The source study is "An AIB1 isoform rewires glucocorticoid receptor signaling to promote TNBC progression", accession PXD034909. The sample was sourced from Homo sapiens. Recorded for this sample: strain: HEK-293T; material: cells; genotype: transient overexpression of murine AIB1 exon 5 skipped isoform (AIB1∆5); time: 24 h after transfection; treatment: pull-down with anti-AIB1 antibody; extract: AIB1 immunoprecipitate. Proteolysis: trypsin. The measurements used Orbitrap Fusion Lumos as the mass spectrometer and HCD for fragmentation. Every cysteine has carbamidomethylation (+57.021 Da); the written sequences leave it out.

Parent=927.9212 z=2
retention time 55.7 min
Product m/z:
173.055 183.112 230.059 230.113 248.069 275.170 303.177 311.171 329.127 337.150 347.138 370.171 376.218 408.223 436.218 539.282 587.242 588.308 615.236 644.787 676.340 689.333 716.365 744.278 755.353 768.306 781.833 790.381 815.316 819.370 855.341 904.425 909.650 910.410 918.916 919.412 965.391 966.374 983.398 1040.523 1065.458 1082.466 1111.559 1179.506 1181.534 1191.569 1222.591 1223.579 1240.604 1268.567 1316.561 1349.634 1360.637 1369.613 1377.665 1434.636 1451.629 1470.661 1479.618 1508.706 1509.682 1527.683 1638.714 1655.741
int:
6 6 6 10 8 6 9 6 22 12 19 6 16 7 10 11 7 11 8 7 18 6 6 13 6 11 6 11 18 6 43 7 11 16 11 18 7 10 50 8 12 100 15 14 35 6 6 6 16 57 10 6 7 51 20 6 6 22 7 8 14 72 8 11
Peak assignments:
| m/z | ion |
|---|---|
| 230.059 | b2-H2O |
| 248.069 | b2 |
| 275.170 | y2 |
| 329.127 | b3-H2O |
| 347.138 | b3 |
| 376.218 | y3 |
| 539.282 | y4 |
| 587.242 | a5 |
| 615.236 | b5 |
| 676.340 | y5 |
| 689.333 | y11²⁺ |
| 744.278 | b6 |
| 781.833 | b13-H2O²⁺ |
| 790.381 | y6 |
| 815.316 | b7 |
| 910.410 | y7-NH3 |
| 918.916 | precursor-H2O²⁺ |
| 919.412 | precursor-NH3²⁺ |
| 1040.523 | y8 |
| 1065.458 | b9 |
| 1111.559 | y9 |
| 1179.506 | b10 |
| 1222.591 | y10-H2O |
| 1223.579 | y10-NH3 |
| 1240.604 | y10 |
| 1316.561 | b11 |
| 1360.637 | y11-NH3 |
| 1377.665 | y11 |
| 1451.629 | a12 |
| 1479.618 | b12 |
| 1508.706 | y12 |
Match: CSVMHEALHNHYTQK
Estimated confidence: 99%
Precursor mass error: -1.2 ppm
Matched intensity: 36%
Cleavages seen: 11 of 14
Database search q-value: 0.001
Cleavage: one end was not made by the enzyme
Order not shown by the fragments: C1-S2, L8-H9, Q14-K15